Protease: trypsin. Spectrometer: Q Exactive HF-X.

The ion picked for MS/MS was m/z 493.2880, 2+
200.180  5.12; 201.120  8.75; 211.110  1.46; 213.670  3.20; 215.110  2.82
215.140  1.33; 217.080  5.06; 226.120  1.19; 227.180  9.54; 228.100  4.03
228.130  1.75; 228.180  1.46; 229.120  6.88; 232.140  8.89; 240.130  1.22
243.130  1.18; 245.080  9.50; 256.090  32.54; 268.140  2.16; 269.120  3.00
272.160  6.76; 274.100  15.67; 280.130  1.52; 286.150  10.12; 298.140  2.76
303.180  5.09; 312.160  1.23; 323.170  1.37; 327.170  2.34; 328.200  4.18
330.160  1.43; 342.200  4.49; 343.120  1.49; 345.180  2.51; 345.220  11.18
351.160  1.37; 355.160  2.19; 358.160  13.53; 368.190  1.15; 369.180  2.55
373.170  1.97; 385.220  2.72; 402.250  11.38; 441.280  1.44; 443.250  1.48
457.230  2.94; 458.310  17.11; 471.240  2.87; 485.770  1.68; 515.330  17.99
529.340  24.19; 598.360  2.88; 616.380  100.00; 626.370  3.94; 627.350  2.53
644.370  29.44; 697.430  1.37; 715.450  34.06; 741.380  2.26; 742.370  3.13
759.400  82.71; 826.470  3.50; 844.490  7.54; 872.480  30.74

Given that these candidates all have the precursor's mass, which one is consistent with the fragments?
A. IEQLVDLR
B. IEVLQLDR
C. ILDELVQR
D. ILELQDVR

ILDELVQR, choice C.

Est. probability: 0.99
Annotation:
y6: 759.400
y7: 872.480
y5: 644.370
y4: 515.330
int. LDE: 358.160
y3: 402.250
y2-NH3: 286.150
y2: 303.180
b3: 342.200
y5-H2O: 626.370
y6-NH3: 742.370
int. DELV: 457.230
b4: 471.240
y3-NH3: 385.220
y5-NH3: 627.350
y6-H2O: 741.380
a4: 443.250